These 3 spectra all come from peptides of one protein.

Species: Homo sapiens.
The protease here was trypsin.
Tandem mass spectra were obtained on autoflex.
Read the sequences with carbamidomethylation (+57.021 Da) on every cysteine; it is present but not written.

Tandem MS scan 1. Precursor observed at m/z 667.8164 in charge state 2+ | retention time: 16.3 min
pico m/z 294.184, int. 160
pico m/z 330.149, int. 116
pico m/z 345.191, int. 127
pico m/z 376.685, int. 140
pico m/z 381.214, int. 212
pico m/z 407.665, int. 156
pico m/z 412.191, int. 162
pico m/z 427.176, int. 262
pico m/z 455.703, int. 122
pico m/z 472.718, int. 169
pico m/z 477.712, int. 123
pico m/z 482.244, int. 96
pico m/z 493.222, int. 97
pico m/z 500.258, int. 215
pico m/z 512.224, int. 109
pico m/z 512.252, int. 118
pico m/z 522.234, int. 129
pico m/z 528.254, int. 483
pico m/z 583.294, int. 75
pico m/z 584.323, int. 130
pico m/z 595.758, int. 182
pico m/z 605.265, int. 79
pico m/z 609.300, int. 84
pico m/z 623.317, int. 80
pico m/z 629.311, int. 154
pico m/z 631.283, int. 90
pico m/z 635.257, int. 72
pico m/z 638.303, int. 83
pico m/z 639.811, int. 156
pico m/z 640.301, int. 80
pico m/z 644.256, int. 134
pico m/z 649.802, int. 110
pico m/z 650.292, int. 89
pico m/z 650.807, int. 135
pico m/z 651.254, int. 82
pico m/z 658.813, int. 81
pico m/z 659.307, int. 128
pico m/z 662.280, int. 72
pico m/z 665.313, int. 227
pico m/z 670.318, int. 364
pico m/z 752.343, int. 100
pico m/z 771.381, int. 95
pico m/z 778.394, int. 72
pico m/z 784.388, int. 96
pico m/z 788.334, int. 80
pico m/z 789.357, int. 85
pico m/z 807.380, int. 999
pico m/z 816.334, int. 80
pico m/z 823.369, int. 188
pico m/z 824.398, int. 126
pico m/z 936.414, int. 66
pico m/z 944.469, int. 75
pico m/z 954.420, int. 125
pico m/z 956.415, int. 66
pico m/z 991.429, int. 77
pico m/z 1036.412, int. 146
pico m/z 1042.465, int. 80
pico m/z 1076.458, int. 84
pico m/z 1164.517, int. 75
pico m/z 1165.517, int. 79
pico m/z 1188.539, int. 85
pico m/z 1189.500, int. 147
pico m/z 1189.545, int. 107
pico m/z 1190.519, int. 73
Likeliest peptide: GIGYHHSAMSFK
Estimated confidence: very high, 99%
Fragment assignments: {"807.380": "y7", "528.254": "b5", "670.318": "y6", "427.176": "internal HSAM", "665.313": "b6", "500.258": "a5", "381.214": "y3", "823.369": "b8", "472.718": "y8 2+", "412.191": "b8 2+", "294.184": "y2", "659.307": "precursor-NH3 2+", "954.420": "b9", "477.712": "b9 2+", "512.252": "y4", "512.224": "b10-H2O 2+", "1189.545": "b11 isotope", "752.343": "b7", "789.357": "y7-H2O", "1188.539": "b11", "658.813": "precursor-H2O 2+", "1165.517": "y10 isotope", "583.294": "y5", "1164.517": "y10", "936.414": "b9-H2O"}

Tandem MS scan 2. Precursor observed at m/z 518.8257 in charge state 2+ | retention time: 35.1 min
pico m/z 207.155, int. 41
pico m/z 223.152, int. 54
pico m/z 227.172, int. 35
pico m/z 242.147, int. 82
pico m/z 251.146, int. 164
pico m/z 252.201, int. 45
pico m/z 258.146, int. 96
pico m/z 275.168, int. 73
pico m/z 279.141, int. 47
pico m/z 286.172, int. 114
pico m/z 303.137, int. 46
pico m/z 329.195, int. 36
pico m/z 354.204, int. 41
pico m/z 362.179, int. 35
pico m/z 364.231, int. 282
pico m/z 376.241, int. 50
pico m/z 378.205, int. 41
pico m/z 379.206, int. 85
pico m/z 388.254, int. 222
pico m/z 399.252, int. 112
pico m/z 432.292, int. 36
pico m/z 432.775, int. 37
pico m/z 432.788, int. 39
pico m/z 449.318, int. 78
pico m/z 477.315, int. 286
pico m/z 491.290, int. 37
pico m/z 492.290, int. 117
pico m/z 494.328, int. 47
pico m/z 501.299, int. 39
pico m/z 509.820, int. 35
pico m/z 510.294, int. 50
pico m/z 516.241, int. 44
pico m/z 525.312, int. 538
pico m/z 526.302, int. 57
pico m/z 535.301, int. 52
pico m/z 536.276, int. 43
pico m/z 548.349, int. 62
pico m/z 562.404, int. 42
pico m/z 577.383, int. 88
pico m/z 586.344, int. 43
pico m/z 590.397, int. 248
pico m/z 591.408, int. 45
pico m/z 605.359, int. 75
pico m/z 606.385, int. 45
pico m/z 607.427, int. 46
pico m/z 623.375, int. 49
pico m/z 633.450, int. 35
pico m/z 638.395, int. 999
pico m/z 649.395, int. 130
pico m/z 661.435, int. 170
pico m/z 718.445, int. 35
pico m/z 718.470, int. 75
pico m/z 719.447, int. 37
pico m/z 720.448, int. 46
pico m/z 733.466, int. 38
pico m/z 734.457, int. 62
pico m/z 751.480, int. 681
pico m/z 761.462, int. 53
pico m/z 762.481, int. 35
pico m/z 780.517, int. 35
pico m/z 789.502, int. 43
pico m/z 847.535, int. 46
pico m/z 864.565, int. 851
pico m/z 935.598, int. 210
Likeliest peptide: TALILHLQK
Estimated confidence: very high, 99%
Fragment assignments: {"638.395": "y5", "864.565": "y7", "751.480": "y6", "525.312": "y4", "477.315": "internal LILH", "364.231": "internal ILH", "388.254": "y3", "935.598": "y8", "649.395": "b6", "492.290": "internal LHLQ", "286.172": "b3", "399.252": "b4", "258.146": "y2-NH3", "379.206": "internal HLQ", "242.147": "internal LQ", "275.168": "y2", "734.457": "y6-NH3", "376.241": "y6 2+", "494.328": "b5-H2O", "847.535": "y7-NH3", "432.788": "y7 2+", "509.820": "precursor-H2O 2+", "227.172": "internal LI", "762.481": "b7"}

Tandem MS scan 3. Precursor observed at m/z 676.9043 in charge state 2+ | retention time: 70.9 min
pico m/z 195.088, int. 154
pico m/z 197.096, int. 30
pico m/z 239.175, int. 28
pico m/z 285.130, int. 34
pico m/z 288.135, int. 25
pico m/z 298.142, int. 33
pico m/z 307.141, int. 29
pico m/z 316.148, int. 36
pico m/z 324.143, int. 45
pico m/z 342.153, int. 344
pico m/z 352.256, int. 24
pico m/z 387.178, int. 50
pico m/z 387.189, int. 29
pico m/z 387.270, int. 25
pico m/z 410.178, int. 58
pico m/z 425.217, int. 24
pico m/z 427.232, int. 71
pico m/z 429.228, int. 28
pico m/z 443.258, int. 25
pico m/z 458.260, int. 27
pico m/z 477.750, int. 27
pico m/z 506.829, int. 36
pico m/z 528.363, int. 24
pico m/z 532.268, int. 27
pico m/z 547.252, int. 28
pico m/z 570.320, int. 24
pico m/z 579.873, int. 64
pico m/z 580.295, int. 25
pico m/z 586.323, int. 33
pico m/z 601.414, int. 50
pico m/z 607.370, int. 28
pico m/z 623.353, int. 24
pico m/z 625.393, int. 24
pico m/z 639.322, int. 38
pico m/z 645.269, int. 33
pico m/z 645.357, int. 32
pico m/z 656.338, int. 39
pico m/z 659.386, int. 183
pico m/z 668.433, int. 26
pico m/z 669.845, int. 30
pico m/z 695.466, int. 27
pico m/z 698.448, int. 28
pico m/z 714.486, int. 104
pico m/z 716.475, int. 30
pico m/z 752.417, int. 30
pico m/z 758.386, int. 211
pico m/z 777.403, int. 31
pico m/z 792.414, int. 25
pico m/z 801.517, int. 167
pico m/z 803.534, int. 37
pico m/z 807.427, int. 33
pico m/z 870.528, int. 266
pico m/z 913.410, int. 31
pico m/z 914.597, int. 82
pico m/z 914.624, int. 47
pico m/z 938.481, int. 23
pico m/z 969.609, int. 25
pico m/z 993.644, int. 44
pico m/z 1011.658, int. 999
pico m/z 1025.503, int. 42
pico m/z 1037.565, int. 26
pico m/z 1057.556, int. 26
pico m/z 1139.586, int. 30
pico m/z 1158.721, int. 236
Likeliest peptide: GHFPLSITLVLR
Estimated confidence: very high, 99%
Fragment assignments: {"1011.658": "y9", "342.153": "b3", "1158.721": "y10", "801.517": "y7", "195.088": "b2", "714.486": "y6", "914.597": "y8", "427.232": "b8 2+", "579.873": "y10 2+", "601.414": "y5", "324.143": "b3-H2O", "993.644": "y9-H2O", "639.322": "b6", "752.417": "b7", "387.270": "y3", "625.393": "internal PLSITL"}

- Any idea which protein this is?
  Probable ATP-dependent RNA helicase DDX60 (DDX60, Q8IY21).